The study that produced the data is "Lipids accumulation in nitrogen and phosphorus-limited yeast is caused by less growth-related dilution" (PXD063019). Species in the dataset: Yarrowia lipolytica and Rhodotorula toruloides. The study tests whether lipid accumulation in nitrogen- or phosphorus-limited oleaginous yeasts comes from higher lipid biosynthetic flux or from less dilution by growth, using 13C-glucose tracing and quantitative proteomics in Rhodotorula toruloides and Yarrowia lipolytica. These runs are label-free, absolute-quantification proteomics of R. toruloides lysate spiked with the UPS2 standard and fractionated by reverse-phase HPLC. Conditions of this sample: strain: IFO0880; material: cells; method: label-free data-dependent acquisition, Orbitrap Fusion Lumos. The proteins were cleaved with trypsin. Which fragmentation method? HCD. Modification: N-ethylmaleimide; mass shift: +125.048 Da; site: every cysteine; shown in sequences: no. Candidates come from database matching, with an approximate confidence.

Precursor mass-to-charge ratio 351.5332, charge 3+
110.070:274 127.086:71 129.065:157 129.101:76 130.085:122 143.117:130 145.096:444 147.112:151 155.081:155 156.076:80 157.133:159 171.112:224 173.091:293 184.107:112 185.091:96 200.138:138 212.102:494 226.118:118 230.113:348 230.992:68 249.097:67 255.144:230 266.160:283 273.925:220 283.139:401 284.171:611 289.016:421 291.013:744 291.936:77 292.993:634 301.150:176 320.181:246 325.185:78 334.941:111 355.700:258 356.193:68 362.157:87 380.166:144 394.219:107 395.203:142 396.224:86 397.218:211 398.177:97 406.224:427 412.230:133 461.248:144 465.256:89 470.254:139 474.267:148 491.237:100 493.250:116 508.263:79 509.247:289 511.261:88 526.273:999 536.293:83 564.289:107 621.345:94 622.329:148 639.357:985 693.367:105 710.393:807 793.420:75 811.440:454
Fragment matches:
* 147.112 = y1 +K
* 284.171 = y2 +H
* 412.230 = y3 +Q
* 526.273 = y4 +N
* 639.357 = y5 +I
* 320.181 = y5(2+)
* 710.393 = y6 +A
* 355.700 = y6(2+)
* 811.440 = y7 +T
* 406.224 = y7(2+)
* 470.254 = y9(2+) +GA
* 171.112 = b2 +LG
* 129.101 = y1-H2O
* 130.085 = y1-NH3
* 266.160 = y2-H2O
* 394.219 = y3-H2O
* 395.203 = y3-NH3
* 508.263 = y4-H2O
* 509.247 = y4-NH3
* 622.329 = y5-NH3
* 693.367 = y6-NH3
* 397.218 = y7-H2O(2+)
* 461.248 = y9-H2O(2+)
* 325.185 = b4-H2O
* 396.224 = b5-H2O
* 143.117 = a2
* 129.065 = int(GA)
* 145.096 = int(AT-CO)
* 155.081 = int(AT-H2O)
* 173.091 = int(AT)
* 212.102 = int(GAT-H2O)
* 230.113 = int(GAT)
* 301.150 = int(GATA)
* 356.193 = int(INQ)
* 380.166 = int(NQH)
* 493.250 = int(INQH)
* 110.070 = immonium H
Leading candidate: LGATAINQHK
Estimated probability: 0.99
Modified residues: none
Elemental formula: C45H77N15O14
Theoretical neutral mass: 1051.5774 Da
Mass error: +0.3 ppm
Bonds covered: 9 of 9
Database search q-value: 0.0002
Precursor neutral mass: 1051.578 Da
Residues the ladder does not order: none